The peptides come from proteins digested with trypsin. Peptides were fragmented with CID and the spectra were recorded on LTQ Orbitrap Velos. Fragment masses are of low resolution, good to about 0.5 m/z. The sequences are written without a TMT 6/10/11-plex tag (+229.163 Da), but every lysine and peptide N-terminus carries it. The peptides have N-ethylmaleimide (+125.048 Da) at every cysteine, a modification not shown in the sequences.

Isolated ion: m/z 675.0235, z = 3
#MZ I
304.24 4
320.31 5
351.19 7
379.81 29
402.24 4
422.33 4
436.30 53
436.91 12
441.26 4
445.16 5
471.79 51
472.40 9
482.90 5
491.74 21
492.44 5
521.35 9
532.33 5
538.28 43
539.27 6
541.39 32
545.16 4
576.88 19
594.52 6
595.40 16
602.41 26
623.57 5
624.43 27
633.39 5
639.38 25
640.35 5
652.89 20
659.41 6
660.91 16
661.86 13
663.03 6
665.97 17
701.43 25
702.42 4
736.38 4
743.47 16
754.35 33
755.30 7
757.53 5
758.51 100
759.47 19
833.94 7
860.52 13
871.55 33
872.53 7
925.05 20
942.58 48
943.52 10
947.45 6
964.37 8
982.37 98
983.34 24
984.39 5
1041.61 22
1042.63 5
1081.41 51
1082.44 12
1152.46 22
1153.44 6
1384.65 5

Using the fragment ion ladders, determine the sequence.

The precursor's neutral mass is 2022.049 Da, given m/z 675.0235 and charge 3+.

Take water plus a proton (19.018) as the start and read the y series from the C-terminus:
y2 304.24: +285.22 = a gap that fits C(+125.05) + G, or E + R, or V + W (order open)
y3 441.26: +137.02 = H
y4 538.28: +97.02 = P
y5 639.38: +101.10 = T
y6 754.35: +114.97 = D
y7 982.37: +228.02 = C(+125.05)
y8 1081.41: +99.04 = V
y9 1152.46: +71.05 = A
From the last y ion to the intact peptide (MH+): 870.60 = a gap (residues unknown)

b series, read from the N-terminus, starting from a proton (1.007):
b 602.41: +601.40 = maybe W + W, after taking off the terminal +229.16
b 701.43: +99.02 = V
b 758.51: +57.08 = G
b 871.55: +113.04 = L/I
b 942.58: +71.03 = A
b 1041.61: +99.03 = V
b 1384.65: +343.04 = a gap that fits C(+125.05) + D (order open)

The steps fix [601.40]VGLAVCDTPH[285.22], where a mass stands for residues that they leave open. Mass does not tell L from I, so L stands for either.

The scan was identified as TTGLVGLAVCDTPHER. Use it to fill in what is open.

Gap 601.40 -> [+229.1629]-TTGL (601.364)
Gap 285.22 -> ER (285.144)
Calculated mass 2022.041 Da; observed 2022.049 Da.

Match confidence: 0.99
What each peak is:
m/z 758.51: b6
m/z 982.37: y7
m/z 436.30: b7++
m/z 471.79: b8++
m/z 1081.41: y8
m/z 942.58: b8
m/z 538.28: y4
m/z 754.35: y6
m/z 871.55: b7
m/z 541.39: y8++
m/z 379.81: b6++
m/z 624.43: y10-H2O++
m/z 602.41: b4
m/z 639.38: y5
m/z 701.43: b5
m/z 983.34: y7 isotope
m/z 1152.46: y9
m/z 1041.61: b9
m/z 491.74: y7++
m/z 652.89: y11-H2O++
m/z 925.05: b15++
m/z 576.88: y9++
m/z 759.47: b6 isotope
m/z 743.47: b12++
m/z 860.52: b14++
m/z 1082.44: y8 isotope
m/z 943.52: b8 isotope
m/z 521.35: b9++
m/z 964.37: y7-H2O
m/z 755.30: y6 isotope
m/z 872.53: b7 isotope
m/z 1153.44: y9 isotope
m/z 539.27: y4 isotope
m/z 1384.65: b11
m/z 633.39: y10++
m/z 1042.63: b9 isotope
m/z 640.35: y5 isotope
m/z 532.33: y8-H2O++
m/z 320.31: y5++
m/z 304.24: y2
m/z 441.26: y3
m/z 736.38: y6-H2O